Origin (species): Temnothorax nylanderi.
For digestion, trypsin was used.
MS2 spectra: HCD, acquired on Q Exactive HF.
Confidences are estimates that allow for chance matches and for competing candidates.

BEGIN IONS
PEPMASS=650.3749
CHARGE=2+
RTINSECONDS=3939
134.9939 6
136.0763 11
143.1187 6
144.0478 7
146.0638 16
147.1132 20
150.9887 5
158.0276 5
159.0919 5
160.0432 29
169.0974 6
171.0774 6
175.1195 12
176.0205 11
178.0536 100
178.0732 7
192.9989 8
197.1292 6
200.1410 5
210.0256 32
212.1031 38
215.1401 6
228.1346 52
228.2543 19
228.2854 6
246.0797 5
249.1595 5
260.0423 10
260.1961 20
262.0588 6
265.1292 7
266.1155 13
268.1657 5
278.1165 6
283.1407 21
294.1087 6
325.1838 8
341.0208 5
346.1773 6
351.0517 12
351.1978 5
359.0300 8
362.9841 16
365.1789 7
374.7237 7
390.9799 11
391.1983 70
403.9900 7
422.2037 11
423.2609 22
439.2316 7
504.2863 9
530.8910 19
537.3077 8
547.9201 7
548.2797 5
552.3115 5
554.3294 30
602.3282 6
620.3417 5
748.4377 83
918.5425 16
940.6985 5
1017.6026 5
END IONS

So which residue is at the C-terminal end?
K = lysine.

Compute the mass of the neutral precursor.
Take the m/z, subtract 1.00728, multiply what remains by 2, and you get 1298.735 Da.

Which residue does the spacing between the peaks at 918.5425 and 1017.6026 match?
The match is valine (V): gap 99.0601, residue mass 99.0684.

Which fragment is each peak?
[(147.1132, "y1 +K"), (554.3294, "y6"), (748.4377, "y8 +PP"), (374.7237, "y8++"), (918.5425, "y10 +GL"), (1017.6026, "y11 +V"), (212.1031, "b2 +NP"), (283.1407, "b3 +A"), (439.2316, "b5 +VG"), (552.3115, "b6 +L"), (537.3077, "y6-NH3"), (265.1292, "b3-H2O"), (266.1155, "b3-NH3"), (365.1789, "b4-NH3"), (422.2037, "b5-NH3"), (228.1346, "internal AVG"), (268.1657, "internal PAV")]

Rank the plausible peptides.
1. NPAVGLPPPPGGVK [near certain, 99%]

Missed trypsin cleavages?
Zero missed sites.

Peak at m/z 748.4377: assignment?
The signal at m/z 748.4377 is annotated y8: the last 8 residues (PPPPGGVK), charge 1+.

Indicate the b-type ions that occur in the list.
b2, b3, b5 and b6.

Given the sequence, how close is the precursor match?
That is an error of +0.4 ppm, since the calculated m/z is 650.3746.